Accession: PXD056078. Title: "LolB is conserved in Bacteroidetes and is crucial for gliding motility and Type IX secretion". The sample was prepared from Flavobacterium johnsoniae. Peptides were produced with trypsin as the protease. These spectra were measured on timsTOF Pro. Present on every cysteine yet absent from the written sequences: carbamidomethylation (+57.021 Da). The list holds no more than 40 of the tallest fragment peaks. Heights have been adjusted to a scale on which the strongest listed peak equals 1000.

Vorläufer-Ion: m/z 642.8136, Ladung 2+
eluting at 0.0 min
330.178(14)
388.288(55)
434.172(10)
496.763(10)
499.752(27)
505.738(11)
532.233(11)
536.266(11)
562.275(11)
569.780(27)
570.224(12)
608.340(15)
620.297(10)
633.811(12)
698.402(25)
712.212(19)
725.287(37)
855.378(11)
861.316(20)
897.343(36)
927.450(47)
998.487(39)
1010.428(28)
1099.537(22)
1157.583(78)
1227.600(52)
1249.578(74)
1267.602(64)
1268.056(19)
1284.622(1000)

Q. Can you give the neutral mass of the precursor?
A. It comes to 1283.613 Da, via (m/z − 1.00728) × 2.

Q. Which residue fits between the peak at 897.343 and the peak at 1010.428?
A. gap=113.085; residue=leucine or isoleucine (L/I); residue mass=113.084

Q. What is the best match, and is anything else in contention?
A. GAGTADDHGDLKK
Assignment confidence: secure, 99%

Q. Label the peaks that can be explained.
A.
mz,ion
1284.622,prec
388.288,y3
1227.600,y12
927.450,y8
998.487,y9
725.287,b8
897.343,b10
1010.428,b11
499.752,y9 2+
569.780,y11-H2O 2+
1099.537,y10
570.224,b7-H2O
633.811,prec-H2O 2+

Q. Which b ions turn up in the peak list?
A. b8, b10 and b11.

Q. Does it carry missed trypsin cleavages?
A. Yes; the enzyme missed 1, after K12.